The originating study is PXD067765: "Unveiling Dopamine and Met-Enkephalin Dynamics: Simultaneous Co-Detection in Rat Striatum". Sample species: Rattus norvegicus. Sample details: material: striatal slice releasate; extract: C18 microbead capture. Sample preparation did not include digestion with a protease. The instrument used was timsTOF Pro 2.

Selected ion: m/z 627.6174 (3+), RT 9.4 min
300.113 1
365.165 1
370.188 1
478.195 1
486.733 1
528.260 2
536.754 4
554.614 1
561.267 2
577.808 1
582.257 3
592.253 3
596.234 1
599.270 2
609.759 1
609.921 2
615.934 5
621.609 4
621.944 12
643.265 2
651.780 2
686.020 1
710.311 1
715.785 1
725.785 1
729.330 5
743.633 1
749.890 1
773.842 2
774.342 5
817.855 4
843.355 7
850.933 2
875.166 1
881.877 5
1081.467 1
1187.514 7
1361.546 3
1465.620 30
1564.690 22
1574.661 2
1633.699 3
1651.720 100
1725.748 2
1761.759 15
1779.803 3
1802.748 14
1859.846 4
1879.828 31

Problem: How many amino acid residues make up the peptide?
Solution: It has 16 residues.

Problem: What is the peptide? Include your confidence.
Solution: TQSVYDDTKNHRESNS (confidence 0.99)

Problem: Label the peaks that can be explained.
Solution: 592.253 y5 | 729.330 y6 +H | 365.165 y6(2+) | 843.355 y7 +N | 536.754 y9(2+) +TK | 1187.514 y10 +D | 651.780 y11(2+) +D | 1465.620 y12 +Y | 1564.690 y13 +V | 1651.720 y14 +S | 1779.803 y15 +Q | 1574.661 b13 | 528.260 y9-NH3(2+) | 643.265 y11-NH3(2+) | 773.842 y13-H2O(2+) | 774.342 y13-NH3(2+) | 1633.699 y14-H2O | 817.855 y14-NH3(2+) | 1761.759 y15-H2O | 881.877 y15-NH3(2+) | 300.113 b3-NH3 | 561.267 b5-H2O | 621.609 p-H2O(3+) | 621.944 p-NH3(3+)

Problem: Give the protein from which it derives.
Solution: Excitatory amino acid transporter 2 (Slc1a2, P31596), residues 518 to 533 (other genes whose proteins hold it: 5).

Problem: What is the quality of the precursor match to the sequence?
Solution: The m/z should be 627.6172 in theory, so the error is +0.4 ppm.

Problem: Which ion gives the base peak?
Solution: m/z 1651.720 represents y14, namely the last 14 residues (SVYDDTKNHRESNS), charge 1+.